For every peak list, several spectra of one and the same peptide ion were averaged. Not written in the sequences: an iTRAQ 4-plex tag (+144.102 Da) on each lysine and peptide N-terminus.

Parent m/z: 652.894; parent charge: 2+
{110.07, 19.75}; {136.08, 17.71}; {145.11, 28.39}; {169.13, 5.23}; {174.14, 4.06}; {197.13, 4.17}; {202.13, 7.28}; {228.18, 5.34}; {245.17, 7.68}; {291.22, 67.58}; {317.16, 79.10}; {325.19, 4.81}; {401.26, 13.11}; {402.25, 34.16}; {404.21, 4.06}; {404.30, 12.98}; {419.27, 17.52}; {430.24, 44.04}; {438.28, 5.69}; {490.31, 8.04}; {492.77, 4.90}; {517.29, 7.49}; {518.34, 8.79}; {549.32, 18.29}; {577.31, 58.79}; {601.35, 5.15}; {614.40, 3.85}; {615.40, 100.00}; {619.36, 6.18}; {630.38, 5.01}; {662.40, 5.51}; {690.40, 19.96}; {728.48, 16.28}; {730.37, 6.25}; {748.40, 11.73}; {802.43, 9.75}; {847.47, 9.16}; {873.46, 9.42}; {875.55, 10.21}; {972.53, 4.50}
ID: GDIFLPVQK
ID confidence: 99%
PTMs: only the fixed ones | Calculated mass: 1303.7744 Da | Explained intensity: 77% | Backbone bonds with an ion: 8 of 8 | Protein match: DNA primase small subunit (PF14_0366, Q7KQM1) | Protein positions: 117-125
Assigned peaks: 145.11 (whole tag) | 169.13 (int PV-CO) | 174.14 (a1+) | 197.13 (int PV) | 202.13 (b1+) | 291.22 (y1+) | 317.16 (b2+) | 325.19 (int PVQ) | 401.26 (y2-H2O+) | 402.25 (a3+) | 419.27 (y2+) | 430.24 (b3+) | 518.34 (y3+) | 549.32 (a4+) | 577.31 (b4+) | 615.40 (y4+) | 662.40 (a5+) | 690.40 (b5+) | 728.48 (y5+) | 875.55 (y6+)

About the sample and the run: The analysed material came from Plasmodium falciparum. Note that fragmentation was by HCD.